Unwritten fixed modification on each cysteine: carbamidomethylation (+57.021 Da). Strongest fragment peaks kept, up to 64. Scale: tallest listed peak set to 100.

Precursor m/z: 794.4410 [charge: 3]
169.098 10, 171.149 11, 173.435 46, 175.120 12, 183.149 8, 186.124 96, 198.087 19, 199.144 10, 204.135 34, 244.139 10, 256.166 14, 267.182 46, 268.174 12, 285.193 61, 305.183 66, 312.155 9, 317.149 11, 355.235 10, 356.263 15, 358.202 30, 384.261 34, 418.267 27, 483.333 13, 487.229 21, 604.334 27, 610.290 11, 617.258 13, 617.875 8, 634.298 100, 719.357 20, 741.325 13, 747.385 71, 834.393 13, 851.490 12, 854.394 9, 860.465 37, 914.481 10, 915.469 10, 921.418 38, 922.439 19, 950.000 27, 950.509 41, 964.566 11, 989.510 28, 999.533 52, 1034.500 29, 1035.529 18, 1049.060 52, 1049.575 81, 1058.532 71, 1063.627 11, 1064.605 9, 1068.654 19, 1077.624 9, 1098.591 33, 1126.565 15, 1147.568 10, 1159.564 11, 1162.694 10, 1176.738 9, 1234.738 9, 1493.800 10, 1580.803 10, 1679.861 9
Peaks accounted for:
- 186.124: b2
- 305.183: y3
- 285.193: b3
- 999.533: y19(2+)
- 1049.060: y20(2+)
- 267.182: b3-H2O
- 950.509: y18(2+) iso1
- 921.418: y9
- 384.261: b4
- 204.135: y2
- 1098.591: y21(2+)
- 1034.500: y10
- 950.000: y18(2+)
- 604.334: y6
- 418.267: y4
- 719.357: y7
- 483.333: b5
- 834.393: y8
- 171.149: VV-CO internal
- 914.481: y17(2+)
- 199.144: VV internal
- 169.098: b2-NH3
- 1234.738: b12
- 617.875: b12(2+)
Top hit: GKVVVAIRPENAILSDDGEITGK
Confidence: 0.99
Formula: C103H177N29O35
Mass error: +2.1 ppm
Share of listed intensity explained: 47%
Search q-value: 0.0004
Protein match: ABC transporter, ATP-binding protein (HMPREF0397_0119, D5RA84)
Species: Fusobacterium nucleatum
Measured neutral mass: 2380.301 Da
Order taken from the database: G1-K2, I7-A12, G18-E19, G22-K23

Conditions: Sample from Fusobacterium nucleatum subsp. nucleatum ATCC 23726. Recorded for this sample: strain: ATCC 23726. The proteins had been digested by trypsin. Which instrument and fragmentation? Orbitrap Fusion and HCD.